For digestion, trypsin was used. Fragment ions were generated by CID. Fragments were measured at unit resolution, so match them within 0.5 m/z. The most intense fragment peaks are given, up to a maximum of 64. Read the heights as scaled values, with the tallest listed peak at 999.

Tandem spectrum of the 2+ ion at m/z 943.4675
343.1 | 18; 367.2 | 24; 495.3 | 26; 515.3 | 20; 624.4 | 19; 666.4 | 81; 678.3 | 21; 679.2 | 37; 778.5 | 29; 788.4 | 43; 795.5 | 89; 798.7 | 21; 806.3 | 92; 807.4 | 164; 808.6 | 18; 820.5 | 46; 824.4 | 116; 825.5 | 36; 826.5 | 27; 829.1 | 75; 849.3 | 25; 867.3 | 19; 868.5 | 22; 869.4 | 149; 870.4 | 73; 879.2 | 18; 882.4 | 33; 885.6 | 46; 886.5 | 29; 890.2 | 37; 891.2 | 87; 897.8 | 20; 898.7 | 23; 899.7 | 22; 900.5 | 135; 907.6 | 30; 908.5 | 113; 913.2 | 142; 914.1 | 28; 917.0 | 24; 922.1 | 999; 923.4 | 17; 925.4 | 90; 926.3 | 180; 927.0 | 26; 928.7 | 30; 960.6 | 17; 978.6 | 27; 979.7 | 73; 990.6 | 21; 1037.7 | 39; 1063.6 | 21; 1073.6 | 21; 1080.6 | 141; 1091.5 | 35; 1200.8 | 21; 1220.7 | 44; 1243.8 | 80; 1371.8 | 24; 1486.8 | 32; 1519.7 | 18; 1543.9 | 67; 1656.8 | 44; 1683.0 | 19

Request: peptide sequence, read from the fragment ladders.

Precursor (2+) at m/z 943.4675: neutral mass 1884.920 Da.

y ions in order from the C-terminus, measured from water plus a proton (19.018):
y 367.2: +348.2 = an unresolved gap
y 495.3: +128.1 = K/Q
y 666.4: +171.1 = tentatively G + N, order unknown
y 795.5: +129.1 = E
y 908.5: +113.0 = L/I
y 979.7: +71.2 = A
y 1080.6: +100.9 = T
y 1243.8: +163.2 = Y
y 1371.8: +128.0 = K/Q
y 1486.8: +115.0 = D
y 1543.9: +57.1 = G
y 1656.8: +112.9 = L/I
Intact peptide (MH+) less the final y ion: 229.1 = tentatively D + N, or K/Q + T, order unknown

The b series is read from the N-terminus and starts from a proton (1.007):
b 515.3: +514.3 = an unresolved gap
b 806.3: +291.0 = tentatively C(+57.02) + M, or K/Q + Y, order unknown
b 907.6: +101.3 = T
b 978.6: +71.0 = A
b 1091.5: +112.9 = L/I
b 1220.7: +129.2 = E
b 1683.0: +462.3 = an unresolved gap
Difference between MH+ less water and the last b ion: 184.9 = tentatively A + N, or G + K/Q, order unknown

From b 1683.0, y 367.2 and the neutral mass: 163.3 = Y

These steps get as far as [gap 229.1]LGD(K/Q)YTALE[gap 171.1](K/Q)Y[gap 184.9], leaving the gaps open. L = Leu or Ile.

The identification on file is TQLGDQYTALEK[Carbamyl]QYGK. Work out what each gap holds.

The gap of 229.1 is TQ, calculated 229.106.
The gap of 171.1 is K[Carbamyl], calculated 171.101.
The gap of 184.9 is GK, calculated 185.116.
Its calculated mass is 1884.922 Da, and the precursor gives 1884.920.

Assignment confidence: fairly high
Annotated peaks: 367.2 = y_3, 495.3 = y_4, 515.3 = b_5, 666.4 = y_5, 788.4 = b_7-18, 795.5 = y_6, 806.3 = b_7, 829.1 = y_14^2+, 907.6 = b_8, 908.5 = y_7, 960.6 = b_9-18, 978.6 = b_9, 979.7 = y_8, 1073.6 = b_10-18, 1080.6 = y_9, 1091.5 = b_10, 1220.7 = b_11, 1243.8 = y_10, 1371.8 = y_11, 1486.8 = y_12, 1543.9 = y_13, 1656.8 = y_14, 1683.0 = b_14